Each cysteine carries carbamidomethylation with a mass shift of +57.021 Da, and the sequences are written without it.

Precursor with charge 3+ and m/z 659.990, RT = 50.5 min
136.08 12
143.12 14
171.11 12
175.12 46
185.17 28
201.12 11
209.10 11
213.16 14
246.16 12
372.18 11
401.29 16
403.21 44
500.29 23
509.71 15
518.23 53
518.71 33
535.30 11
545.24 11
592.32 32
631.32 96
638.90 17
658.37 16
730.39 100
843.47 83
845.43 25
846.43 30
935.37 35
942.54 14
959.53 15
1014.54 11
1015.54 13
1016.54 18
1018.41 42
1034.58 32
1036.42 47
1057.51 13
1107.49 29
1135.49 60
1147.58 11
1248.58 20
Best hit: RLTECCDTVIVIDNNR
Assignment confidence: 99%
Chemical formula: C79H136N26O29S2 | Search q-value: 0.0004 | Measured neutral mass: 1976.948 Da | Stretches of unproven order: R1-E4, C5-D7
Assignments:
| m/z | ion |
|---|---|
| 730.39 | y6 |
| 631.32 | y5 |
| 843.47 | y7 |
| 1135.49 | b9 |
| 518.23 | y4 |
| 1036.42 | b8 |
| 175.12 | y1 |
| 403.21 | y3 |
| 1018.41 | b8-18 |
| 935.37 | b7 |
| 518.71 | b8^2 |
| 1107.49 | a9 |
| 185.17 | internal VI-28 |
| 500.29 | b4 |
| 1248.58 | b10 |
| 509.71 | b8-18^2 |
| 213.16 | internal VI |
| 942.54 | y8 |
| 201.12 | internal TV |

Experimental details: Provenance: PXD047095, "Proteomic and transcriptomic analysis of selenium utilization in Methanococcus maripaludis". Species: Methanococcus maripaludis. Conditions of this sample: strain: JJ (DSM 2067); genome: CP026606; material: cells; medium: McSe medium. For digestion, trypsin was used. Spectra from Q Exactive, fragmentation method HCD.